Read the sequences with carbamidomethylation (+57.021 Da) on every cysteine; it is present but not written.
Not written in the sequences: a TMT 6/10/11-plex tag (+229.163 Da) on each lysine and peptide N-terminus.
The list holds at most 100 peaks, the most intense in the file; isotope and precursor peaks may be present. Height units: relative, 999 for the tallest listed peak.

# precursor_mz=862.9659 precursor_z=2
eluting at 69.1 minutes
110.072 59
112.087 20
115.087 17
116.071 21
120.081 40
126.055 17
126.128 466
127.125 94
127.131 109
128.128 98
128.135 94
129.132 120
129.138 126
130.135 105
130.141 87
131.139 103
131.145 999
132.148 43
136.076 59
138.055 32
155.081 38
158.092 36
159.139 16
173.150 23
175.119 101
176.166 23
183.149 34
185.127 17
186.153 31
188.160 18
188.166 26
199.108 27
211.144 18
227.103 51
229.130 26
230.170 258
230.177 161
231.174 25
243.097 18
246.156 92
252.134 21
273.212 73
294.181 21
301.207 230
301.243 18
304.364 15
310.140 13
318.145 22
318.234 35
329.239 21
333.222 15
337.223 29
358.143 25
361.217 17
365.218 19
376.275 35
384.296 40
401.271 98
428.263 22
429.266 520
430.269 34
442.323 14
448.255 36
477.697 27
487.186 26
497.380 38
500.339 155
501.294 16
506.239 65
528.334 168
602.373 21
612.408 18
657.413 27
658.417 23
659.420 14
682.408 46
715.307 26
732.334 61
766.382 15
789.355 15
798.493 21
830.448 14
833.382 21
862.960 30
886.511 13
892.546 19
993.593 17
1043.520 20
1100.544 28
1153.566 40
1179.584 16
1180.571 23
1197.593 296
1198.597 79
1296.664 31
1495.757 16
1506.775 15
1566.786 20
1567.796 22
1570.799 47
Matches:
- AQVPGPLTPEMEAR	99%
Modifications: only the fixed ones; Formula: C72[13C]4H126N19[15N]O23S; Calculated mass: 1723.9130 Da; Species: Homo sapiens; Observed mass: 1723.917 Da
What each peak is:
  112.087 imm(R-NH3)
  126.128 reporter
  127.125 reporter
  127.131 reporter
  128.128 reporter
  128.135 reporter
  129.132 reporter
  129.138 reporter
  130.135 reporter
  130.141 reporter
  131.139 reporter
  131.145 reporter
  132.148 reporter isotope
  155.081 int. PG
  158.092 y1-NH3
  175.119 y1
  183.149 int. PL-CO
  199.108 int. TP
  211.144 int. PL
  227.103 int. PE
  229.130 y2-NH3
  230.170 cleaved tag
  231.174 cleaved tag isotope
  246.156 y2
  252.134 int. PGP
  273.212 a1
  301.207 b1
  358.143 int. PEM
  365.218 int. PGPL
  401.271 a2
  429.266 b2
  430.269 b2 isotope
  487.186 int. PEME
  500.339 a3
  506.239 y4
  528.334 b3
  682.408 b5
  715.307 y6-NH3
  732.334 y6
  833.382 y7
  862.960 precursor^2
  892.546 b7
  993.593 b8
  1043.520 y9
  1100.544 y10
  1179.584 y11-H2O
  1180.571 y11-NH3
  1197.593 y11
  1198.597 y11 isotope
  1296.664 y12

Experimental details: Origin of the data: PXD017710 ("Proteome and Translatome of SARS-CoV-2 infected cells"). The sample was obtained from Homo sapiens. Digested with trypsin. How were the spectra acquired? On Q Exactive HF, using HCD.